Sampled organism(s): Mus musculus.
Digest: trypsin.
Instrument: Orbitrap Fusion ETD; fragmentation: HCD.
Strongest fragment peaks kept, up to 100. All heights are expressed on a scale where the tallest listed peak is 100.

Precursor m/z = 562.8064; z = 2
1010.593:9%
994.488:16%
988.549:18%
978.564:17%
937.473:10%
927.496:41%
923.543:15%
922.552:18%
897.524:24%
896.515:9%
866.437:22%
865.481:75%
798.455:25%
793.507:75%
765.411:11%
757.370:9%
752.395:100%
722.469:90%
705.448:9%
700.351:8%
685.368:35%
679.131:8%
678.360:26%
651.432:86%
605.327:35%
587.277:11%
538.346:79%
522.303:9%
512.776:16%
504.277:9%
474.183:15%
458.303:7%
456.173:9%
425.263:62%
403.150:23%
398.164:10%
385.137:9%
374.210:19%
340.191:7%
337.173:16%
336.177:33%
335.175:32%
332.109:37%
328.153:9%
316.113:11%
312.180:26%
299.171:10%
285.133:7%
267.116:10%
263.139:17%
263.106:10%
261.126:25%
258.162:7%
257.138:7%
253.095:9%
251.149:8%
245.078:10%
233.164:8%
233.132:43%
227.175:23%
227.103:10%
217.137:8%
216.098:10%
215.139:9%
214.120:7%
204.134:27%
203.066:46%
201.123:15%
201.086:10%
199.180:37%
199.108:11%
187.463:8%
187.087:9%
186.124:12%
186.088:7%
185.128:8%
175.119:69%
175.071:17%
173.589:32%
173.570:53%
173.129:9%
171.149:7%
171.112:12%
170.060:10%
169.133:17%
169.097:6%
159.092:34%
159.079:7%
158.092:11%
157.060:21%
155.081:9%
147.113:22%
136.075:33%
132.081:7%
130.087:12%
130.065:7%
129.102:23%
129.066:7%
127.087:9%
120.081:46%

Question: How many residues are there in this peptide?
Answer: Residues: 10.

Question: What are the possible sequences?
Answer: SDEAALILHR (0.99)

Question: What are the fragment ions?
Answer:
| m/z | ion |
|---|---|
| 175.119 | y1 |
| 312.180 | y2 |
| 425.263 | y3 |
| 538.346 | y4 |
| 651.432 | y5 |
| 722.469 | y6 |
| 793.507 | y7 |
| 922.552 | y8 |
| 203.066 | b2 |
| 332.109 | b3 |
| 403.150 | b4 |
| 474.183 | b5 |
| 587.277 | b6 |
| 700.351 | b7 |
| 158.092 | y1-NH3 |
| 705.448 | y6-NH3 |
| 385.137 | b4-H2O |
| 456.173 | b5-H2O |
| 175.071 | a2 |
| 316.113 | internal-DEA |